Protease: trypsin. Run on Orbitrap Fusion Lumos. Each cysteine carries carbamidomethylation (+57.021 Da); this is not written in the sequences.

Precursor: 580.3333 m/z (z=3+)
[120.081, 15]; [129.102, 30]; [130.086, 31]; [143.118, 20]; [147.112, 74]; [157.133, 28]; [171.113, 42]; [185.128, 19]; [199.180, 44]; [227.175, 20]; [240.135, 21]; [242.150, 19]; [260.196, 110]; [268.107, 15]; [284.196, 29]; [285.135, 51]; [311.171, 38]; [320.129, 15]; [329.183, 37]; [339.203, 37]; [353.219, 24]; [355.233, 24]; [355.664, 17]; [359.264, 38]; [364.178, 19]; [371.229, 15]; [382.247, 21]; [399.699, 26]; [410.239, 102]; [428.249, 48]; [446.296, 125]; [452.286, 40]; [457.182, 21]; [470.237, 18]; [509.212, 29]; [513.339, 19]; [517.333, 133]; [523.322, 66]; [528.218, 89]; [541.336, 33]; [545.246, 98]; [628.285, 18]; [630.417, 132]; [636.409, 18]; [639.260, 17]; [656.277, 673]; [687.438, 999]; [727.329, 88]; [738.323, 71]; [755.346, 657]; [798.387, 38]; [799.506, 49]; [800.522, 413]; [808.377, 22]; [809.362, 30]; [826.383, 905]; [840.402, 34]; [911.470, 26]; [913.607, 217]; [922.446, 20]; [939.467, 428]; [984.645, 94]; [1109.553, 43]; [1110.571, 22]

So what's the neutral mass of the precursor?
1737.978 Da, calculated as (m/z − 1.00728) × 3.

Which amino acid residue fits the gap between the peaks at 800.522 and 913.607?
Peak-to-peak difference 113.085; matches leucine or isoleucine (L/I), residue mass 113.084.

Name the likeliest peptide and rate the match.
FHGDAQVALLGLASVIK
Est. probability: 0.99

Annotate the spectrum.
120.081 -> immonium F, 129.102 -> y1-H2O+, 130.086 -> y1-NH3+, 143.118 -> VA-CO internal, 147.112 -> y1+, 157.133 -> AL-CO internal, 171.113 -> VA internal, 185.128 -> AL internal, 199.180 -> LL-CO internal, 227.175 -> LL internal, 242.150 -> GLA internal, 260.196 -> y2+, 284.196 -> VAL internal, 285.135 -> b2+, 320.129 -> b6-NH3++, 329.183 -> GLAS internal, 355.233 -> ALLG internal, 359.264 -> y3+, 371.229 -> LASV internal, 446.296 -> y4+, 457.182 -> b4+, 470.237 -> b9++, 517.333 -> y5+, 528.218 -> b5+, 628.285 -> a6+, 630.417 -> y6+, 656.277 -> b6+, 687.438 -> y7+, 738.323 -> b7-NH3+, 755.346 -> b7+, 798.387 -> a8+, 800.522 -> y8+, 808.377 -> b8-H2O+, 809.362 -> b8-NH3+, 826.383 -> b8+, 911.470 -> a9+, 913.607 -> y9+, 922.446 -> b9-NH3+, 939.467 -> b9+, 984.645 -> y10+

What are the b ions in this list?
b2, b4, b5, b6, b7, b8 and b9.

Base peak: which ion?
Peak at m/z 687.438, assigned y7+: the last 7 residues (GLASVIK), charge 1+.